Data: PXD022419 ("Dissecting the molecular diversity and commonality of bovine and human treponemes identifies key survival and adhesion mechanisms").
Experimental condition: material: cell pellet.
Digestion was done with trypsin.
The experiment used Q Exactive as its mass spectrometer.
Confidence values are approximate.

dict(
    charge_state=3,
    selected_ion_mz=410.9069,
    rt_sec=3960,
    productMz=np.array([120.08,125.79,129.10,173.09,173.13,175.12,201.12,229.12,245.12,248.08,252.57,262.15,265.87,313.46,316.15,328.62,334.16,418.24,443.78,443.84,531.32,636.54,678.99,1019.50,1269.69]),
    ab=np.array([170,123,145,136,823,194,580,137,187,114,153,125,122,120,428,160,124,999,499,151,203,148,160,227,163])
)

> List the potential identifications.
SIDIATVLGVSR (prob. 0.99)

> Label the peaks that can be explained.
internal AT at 173.09 | a2 at 173.13 | y1 at 175.12 | b2 at 201.12 | internal ID at 229.12 | y2-NH3 at 245.12 | y2 at 262.15 | b3 at 316.15 | y4 at 418.24 | y5 at 531.32